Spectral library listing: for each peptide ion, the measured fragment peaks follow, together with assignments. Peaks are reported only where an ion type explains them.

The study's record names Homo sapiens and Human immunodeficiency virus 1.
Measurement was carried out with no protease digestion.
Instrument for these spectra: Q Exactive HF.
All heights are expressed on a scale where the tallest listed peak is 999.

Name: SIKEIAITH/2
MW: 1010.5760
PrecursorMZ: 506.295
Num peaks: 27
74.06 77 imm(T)
84.04 101 imm(E-H2O)
84.08 692 imm(K-NH3)
86.10 332 imm(L/I)
102.06 80 imm(E)
110.07 371 imm(H)
156.08 999 y1+
173.13 978 a2+
201.12 156 b2+
239.11 155 y2-H2O+
257.12 509 y2+
314.17 49 internal-EIA
370.21 99 y3+
371.23 52 internal-IKE
440.25 47 b4-H2O+
441.25 172 y4+
442.27 51 internal-KEIA
458.26 142 b4+
554.33 217 y5+
571.35 51 b5+
642.38 55 b6+
665.36 69 y6-H2O+
683.37 241 y6+
793.46 44 y7-H2O+
794.45 198 y7-NH3+
811.47 805 y7+
1011.58 417 prec+
Posterior probability: 0.99

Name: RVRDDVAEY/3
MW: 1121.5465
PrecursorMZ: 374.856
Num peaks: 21
84.04 87 imm(E-H2O)
102.06 112 imm(E)
120.08 82 b2-NH3++
136.08 570 imm(Y)
182.08 375 y1+
201.09 29 internal-AE
293.11 68 y2-H2O+
462.24 13 b8-H2O++
527.31 164 b4+
624.32 32 b5-H2O+
625.31 101 b5-NH3+
642.33 999 b5+
713.40 20 a6+
724.37 46 b6-NH3+
741.40 333 b6+
784.44 258 a7+
795.41 43 b7-NH3+
812.44 615 b7+
913.49 471 a8+
924.45 21 b8-NH3+
941.48 572 b8+
Posterior probability: 0.99

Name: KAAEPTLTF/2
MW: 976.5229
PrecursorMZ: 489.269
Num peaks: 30
70.07 321 imm(P)
74.06 469 imm(T)
84.04 82 imm(E-H2O)
84.08 634 imm(K-NH3)
86.10 698 imm(L/I)
120.08 953 imm(F)
166.09 999 y1+
171.11 90 internal-PT-CO
181.10 39 internal-PT-H2O
187.14 44 internal-TL-CO
199.11 45 internal-PT
200.14 40 b2+
215.14 78 internal-TL
249.12 101 y2-H2O+
267.13 579 y2+
294.18 54 internal-PTL-H2O
312.19 49 internal-PTL
362.21 46 y3-H2O+
382.21 41 b4-H2O+
400.22 102 b4+
413.24 56 internal-PTLT
560.31 75 y5-H2O+
578.32 33 y5+
580.31 182 b6-H2O+
598.32 167 b6+
683.41 43 a7+
693.39 90 b7-H2O+
711.40 288 b7+
794.44 66 b8-H2O+
812.45 148 b8+
Posterior probability: 0.99

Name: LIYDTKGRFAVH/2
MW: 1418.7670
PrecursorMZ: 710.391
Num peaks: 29
110.07 105 imm(H)
120.08 22 imm(F)
136.08 67 imm(Y)
156.08 392 y1+
199.18 176 a2+
227.18 106 b2+
255.15 48 y2+
279.10 11 internal-YD
380.15 15 internal-YDT
390.24 10 b3+
473.25 11 y4+
505.27 18 b4+
606.31 12 b5+
629.35 11 y5+
686.37 112 y6+
814.47 66 y7+
915.52 192 y8+
947.53 16 b8+
1012.52 11 y9-H2O+
1030.54 142 y9+
1094.60 11 b9+
1137.64 22 a10+
1165.64 65 b10+
1175.60 61 y10-H2O+
1193.61 505 y10+
1236.71 105 a11+
1264.71 260 b11+
1306.69 86 y11+
1419.78 999 prec+
Posterior probability: 0.99

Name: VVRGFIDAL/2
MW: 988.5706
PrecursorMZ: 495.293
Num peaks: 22
72.08 412 imm(V)
86.10 999 imm(L/I)
88.04 18 imm(D)
120.08 235 imm(F)
132.10 295 y1+
159.08 55 internal-DA-CO
171.15 62 a2+
185.13 21 y2-H2O+
187.07 81 internal-DA
199.14 21 b2+
201.12 76 internal-ID-CO
203.14 169 y2+
229.12 25 internal-ID
300.16 25 y3-H2O+
355.24 18 b3+
394.23 19 b7++
531.34 22 a5+
559.34 71 b5+
644.42 119 a6+
672.42 118 b6+
787.45 348 b7+
858.48 125 b8+
Posterior probability: 0.99

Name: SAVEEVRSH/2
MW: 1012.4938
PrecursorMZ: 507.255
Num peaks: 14
72.08 999 imm(V)
84.04 172 imm(E-H2O)
102.06 112 imm(E)
110.07 464 imm(H)
159.08 373 b2+
240.13 76 b3-H2O+
258.15 140 b3+
399.21 78 y3+
498.28 217 y4+
627.32 280 y5+
738.35 147 y6-H2O+
756.36 460 y6+
855.43 484 y7+
1013.50 402 prec+
Posterior probability: 0.99